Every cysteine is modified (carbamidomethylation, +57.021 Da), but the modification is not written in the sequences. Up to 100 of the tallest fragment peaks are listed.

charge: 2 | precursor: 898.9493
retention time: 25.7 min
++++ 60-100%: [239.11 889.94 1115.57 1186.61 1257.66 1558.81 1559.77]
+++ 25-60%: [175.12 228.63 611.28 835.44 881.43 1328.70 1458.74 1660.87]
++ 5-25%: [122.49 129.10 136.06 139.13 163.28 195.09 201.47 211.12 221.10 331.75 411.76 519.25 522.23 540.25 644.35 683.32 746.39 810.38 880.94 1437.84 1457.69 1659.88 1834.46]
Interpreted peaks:
y1 +R: 175.12
y5: 519.25
y7 +NI: 746.39
y11: 1115.57
y12 +A: 1186.61
y13 +A: 1257.66
y14 +A: 1328.70
y16 +TE: 1558.81
b2 +HT: 239.11
b5 +TEA: 540.25
b6 +A: 611.28
b9 +AGA: 810.38
b2-H2O: 221.10
b5-H2O: 522.23
a2: 211.12
precursor-H2O^2+: 889.94
Leading candidate: HTTEAAAGALQNITAGDR (firm, 99%)
PTMs: none
Theoretical neutral mass: 1795.8813 Da
Error: +1.5 ppm
Share of listed intensity explained: 59%
Bonds covered: 9 of 17
Organism: Homo sapiens
Precursor neutral mass: 1795.884 Da
Residues whose order the peaks leave open: H1-T2, T3-E4, G8-A9, L10-Q11, N12-I13, T14-D17

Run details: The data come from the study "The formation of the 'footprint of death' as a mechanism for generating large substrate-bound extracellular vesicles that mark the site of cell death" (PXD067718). Biological source: Homo sapiens. Experimental condition: strain: A431; treatment: BH3-mimetic cocktail (ABT-737 plus S63845); dose: 2.5 µM ABT-737, 0.5 µM S63845. Protein digestion was performed with trypsin. Instrument: Orbitrap Eclipse; fragmentation: HCD.